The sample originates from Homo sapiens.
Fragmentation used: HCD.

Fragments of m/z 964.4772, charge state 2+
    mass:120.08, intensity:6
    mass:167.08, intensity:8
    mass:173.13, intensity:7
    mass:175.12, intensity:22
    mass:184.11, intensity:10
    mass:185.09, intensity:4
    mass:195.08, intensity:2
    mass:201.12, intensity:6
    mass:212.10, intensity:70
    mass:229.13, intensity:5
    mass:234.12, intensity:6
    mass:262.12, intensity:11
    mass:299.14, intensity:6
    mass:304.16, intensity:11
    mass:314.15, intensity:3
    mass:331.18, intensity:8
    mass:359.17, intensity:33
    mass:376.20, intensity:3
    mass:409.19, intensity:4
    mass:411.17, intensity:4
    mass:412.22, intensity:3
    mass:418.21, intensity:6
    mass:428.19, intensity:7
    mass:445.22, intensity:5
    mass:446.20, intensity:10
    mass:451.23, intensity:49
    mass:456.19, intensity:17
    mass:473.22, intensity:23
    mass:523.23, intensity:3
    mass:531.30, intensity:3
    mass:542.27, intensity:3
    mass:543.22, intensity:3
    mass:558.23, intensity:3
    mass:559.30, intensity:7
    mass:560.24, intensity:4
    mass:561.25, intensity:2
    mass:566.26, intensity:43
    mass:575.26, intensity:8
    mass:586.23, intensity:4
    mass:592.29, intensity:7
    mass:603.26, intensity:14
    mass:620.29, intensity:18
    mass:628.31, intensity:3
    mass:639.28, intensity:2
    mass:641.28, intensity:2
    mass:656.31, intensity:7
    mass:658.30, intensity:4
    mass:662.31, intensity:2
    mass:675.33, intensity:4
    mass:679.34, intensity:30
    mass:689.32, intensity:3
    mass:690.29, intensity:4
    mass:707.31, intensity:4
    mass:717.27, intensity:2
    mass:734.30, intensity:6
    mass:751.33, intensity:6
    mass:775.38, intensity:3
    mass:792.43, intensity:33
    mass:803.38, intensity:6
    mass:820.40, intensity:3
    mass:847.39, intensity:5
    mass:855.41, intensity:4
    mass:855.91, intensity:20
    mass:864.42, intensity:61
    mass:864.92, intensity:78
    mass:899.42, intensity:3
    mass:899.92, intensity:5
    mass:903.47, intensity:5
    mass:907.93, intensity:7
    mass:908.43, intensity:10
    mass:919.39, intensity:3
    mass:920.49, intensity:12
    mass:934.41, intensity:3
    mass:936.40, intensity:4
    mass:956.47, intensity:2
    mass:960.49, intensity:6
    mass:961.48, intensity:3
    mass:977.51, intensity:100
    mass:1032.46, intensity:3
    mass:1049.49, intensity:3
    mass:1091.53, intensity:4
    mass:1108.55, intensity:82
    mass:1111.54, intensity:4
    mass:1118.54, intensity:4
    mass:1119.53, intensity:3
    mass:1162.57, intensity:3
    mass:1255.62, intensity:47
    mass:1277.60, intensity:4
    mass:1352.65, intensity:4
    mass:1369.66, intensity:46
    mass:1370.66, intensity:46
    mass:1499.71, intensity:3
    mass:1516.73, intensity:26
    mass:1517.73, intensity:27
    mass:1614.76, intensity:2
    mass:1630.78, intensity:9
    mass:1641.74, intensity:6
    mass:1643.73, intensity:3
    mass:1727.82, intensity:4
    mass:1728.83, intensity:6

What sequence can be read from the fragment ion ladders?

Precursor m/z 964.4772, charge 2+, neutral mass 1926.940 Da.

y series read C-terminus first; origin at water plus a proton (19.018):
y1 175.12: +156.10 = R
y2 304.16: +129.04 = E
y3 451.23: +147.07 = F
y4 566.26: +115.03 = D
y5 679.34: +113.08 = L/I
y6 792.43: +113.09 = L/I
y7 920.49: +128.06 = Q
y8 977.51: +57.02 = G
y9 1108.55: +131.04 = M
y10 1255.62: +147.07 = F
y11 1369.66: +114.04 = N
y12 1516.73: +147.07 = F
y13 1630.78: +114.05 = N
y14 1727.82: +97.04 = P
Between the last y ion and the whole peptide (MH+): 200.13 = tentatively L/I + S, or T + V, order unknown

The b series is read from the N-terminus and starts from a proton (1.007):
b2 201.12: +200.11 = tentatively L/I + S, or T + V, order unknown
b4 412.22: +211.10 = tentatively N + P, order unknown
b? 820.40: +408.18 = a gap of unknown composition

The steps fix <200.11>PNFNFMGQLLDFER, where a mass stands for residues that they leave open. L is written for L/I.

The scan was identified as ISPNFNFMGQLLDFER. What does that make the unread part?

- IS: calculated 200.116, observed 200.11
The whole peptide comes to 1926.930 Da, against 1926.940 measured.

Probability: 0.99
What each peak is:
ion	m/z
immonium F	120.08
SP-H2O internal	167.08
a2	173.13
y1	175.12
PN-CO internal	184.11
SP internal	185.09
b2	201.12
PN internal	212.10
NF-CO internal	234.12
NF internal	262.12
SPN internal	299.14
y2	304.16
PNF internal	359.17
FNF internal	409.19
b4	412.22
SPNF internal	446.20
y3	451.23
PNFN internal	473.22
NFNF internal	523.23
y4	566.26
PNFNF internal	620.29
y10 2+	628.31
b6-NH3	656.31
y5	679.34
PNFNFM internal	751.33
y6	792.43
b7-NH3	803.38
b7	820.40
y14-H2O 2+	855.41
y14-NH3 2+	855.91
y14 2+	864.42
y14 2+ iso1	864.92
y15-NH3 2+	899.42
y15-NH3 2+ iso1	899.92
y7-NH3	903.47
y15 2+	907.93
y15 2+ iso1	908.43
y7	920.49
b8-NH3	934.41
y8-NH3	960.49
y8	977.51
y9-NH3	1091.53
y9	1108.55
y10	1255.62
y11	1369.66
y11 iso1	1370.66
y12-NH3	1499.71
y12	1516.73
y12 iso1	1517.73
y13	1630.78
y14	1727.82
y14 iso1	1728.83